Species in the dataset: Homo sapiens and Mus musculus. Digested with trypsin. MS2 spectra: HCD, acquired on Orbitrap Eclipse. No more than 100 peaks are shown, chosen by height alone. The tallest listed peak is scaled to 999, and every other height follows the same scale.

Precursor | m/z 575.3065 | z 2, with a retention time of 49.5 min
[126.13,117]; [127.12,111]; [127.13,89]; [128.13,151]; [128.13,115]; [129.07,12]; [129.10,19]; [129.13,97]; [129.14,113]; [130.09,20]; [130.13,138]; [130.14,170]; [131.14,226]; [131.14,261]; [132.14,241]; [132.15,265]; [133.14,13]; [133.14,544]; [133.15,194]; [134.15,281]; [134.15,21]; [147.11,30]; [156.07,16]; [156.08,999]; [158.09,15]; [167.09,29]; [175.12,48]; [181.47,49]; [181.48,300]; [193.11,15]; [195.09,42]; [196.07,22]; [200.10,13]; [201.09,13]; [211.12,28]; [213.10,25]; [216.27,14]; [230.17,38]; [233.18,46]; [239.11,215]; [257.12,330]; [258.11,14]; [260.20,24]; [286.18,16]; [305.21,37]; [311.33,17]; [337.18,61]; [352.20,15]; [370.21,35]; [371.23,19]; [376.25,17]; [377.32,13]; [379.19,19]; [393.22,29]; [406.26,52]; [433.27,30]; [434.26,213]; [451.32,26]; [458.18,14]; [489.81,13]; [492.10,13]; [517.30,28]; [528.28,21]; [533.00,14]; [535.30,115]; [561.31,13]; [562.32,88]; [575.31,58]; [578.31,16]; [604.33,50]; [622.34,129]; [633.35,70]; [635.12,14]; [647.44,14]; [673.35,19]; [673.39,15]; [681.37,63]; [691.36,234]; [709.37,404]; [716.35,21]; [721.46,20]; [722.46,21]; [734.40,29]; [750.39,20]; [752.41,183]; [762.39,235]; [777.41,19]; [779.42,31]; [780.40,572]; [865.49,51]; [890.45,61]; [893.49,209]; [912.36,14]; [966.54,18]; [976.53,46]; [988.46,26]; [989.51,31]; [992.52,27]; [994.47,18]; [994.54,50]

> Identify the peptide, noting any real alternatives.
[TMTpro]-ETSSALTH
Estimated confidence: 99%

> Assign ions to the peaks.
| m/z | ion |
|---|---|
| 126.13 | reporter |
| 127.12 | reporter |
| 127.13 | reporter |
| 128.13 | reporter |
| 128.13 | reporter |
| 129.13 | reporter |
| 129.14 | reporter |
| 130.13 | reporter |
| 130.14 | reporter |
| 131.14 | reporter |
| 131.14 | reporter |
| 132.14 | reporter |
| 132.15 | reporter |
| 133.14 | reporter |
| 133.14 | reporter |
| 133.15 | reporter |
| 134.15 | reporter |
| 134.15 | reporter |
| 156.08 | y1 |
| 239.11 | y2-H2O |
| 257.12 | y2 |
| 286.18 | int(ALT) |
| 305.21 | tag ion |
| 352.20 | y3-H2O |
| 370.21 | y3 |
| 406.26 | a1 |
| 434.26 | b1 |
| 517.30 | b2-H2O |
| 528.28 | y5 |
| 535.30 | b2 |
| 575.31 | p++ |
| 604.33 | b3-H2O |
| 622.34 | b3 |
| 681.37 | a4 |
| 691.36 | b4-H2O |
| 709.37 | b4 |
| 752.41 | a5 |
| 762.39 | b5-H2O |
| 780.40 | b5 |
| 865.49 | a6 |
| 893.49 | b6 |
| 966.54 | a7 |
| 976.53 | b7-H2O |
| 994.54 | b7 |

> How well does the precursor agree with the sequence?
The error is -1.2 ppm relative to the theoretical m/z of 575.3072.